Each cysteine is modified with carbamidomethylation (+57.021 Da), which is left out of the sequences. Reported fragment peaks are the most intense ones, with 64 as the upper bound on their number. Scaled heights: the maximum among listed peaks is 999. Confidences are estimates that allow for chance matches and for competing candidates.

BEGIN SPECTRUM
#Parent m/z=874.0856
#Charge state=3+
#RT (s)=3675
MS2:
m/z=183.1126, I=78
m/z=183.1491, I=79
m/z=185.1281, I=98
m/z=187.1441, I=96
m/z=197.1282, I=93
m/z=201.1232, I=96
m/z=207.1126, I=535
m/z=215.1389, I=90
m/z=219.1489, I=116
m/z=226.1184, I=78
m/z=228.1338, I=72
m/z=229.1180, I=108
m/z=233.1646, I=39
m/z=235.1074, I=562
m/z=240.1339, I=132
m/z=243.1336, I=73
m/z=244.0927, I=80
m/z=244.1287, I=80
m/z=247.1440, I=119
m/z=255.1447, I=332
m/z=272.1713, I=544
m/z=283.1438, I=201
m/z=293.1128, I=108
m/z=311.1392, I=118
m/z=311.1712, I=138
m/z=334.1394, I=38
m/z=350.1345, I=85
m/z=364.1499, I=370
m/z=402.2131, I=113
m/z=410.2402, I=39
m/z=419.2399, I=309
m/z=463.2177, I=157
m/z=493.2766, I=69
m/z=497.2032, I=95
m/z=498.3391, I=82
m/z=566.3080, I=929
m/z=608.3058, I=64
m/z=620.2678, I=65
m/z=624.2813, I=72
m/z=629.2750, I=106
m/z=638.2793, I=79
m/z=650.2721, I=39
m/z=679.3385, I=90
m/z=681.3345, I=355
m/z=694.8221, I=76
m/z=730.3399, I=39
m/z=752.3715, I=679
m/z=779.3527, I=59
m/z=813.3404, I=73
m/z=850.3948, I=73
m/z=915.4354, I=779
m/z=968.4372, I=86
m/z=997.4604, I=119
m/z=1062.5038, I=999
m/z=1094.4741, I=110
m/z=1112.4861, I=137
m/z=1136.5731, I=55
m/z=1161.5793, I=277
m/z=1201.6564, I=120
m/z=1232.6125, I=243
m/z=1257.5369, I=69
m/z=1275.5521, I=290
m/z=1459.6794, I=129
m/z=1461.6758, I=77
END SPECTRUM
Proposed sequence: AYEVFDKDGSYLAVFYADFFPR, high
Modifications: none | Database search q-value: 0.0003 | Observed mass: 2619.235 Da
Labelled peaks:
185.1281  internal-LA
201.1232  internal-EV-CO
207.1126  a2+
219.1489  internal-VF-CO
229.1180  internal-EV
235.1074  b2+
244.1287  internal-DK
247.1440  internal-VF
255.1447  y2-NH3+
272.1713  y2+
283.1438  internal-FY-CO
293.1128  internal-YE
311.1392  internal-FY
334.1394  internal-ADF
350.1345  internal-YAD
364.1499  b3+
402.2131  y3-NH3+
419.2399  y3+
463.2177  b4+
497.2032  internal-FYAD
566.3080  y4+
629.2750  b11-H2O++
638.2793  b11++
681.3345  y5+
694.8221  b12++
730.3399  b13++
752.3715  y6+
915.4354  y7+
968.4372  b8+
997.4604  y17-NH3++
1062.5038  y8+
1094.4741  b10-H2O+
1112.4861  b10+
1161.5793  y9+
1232.6125  y10+
1257.5369  b11-H2O+
1275.5521  b11+
1459.6794  b13+

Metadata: Digestion was done with trypsin. For these measurements the instrument was Q Exactive and fragmentation was done by HCD.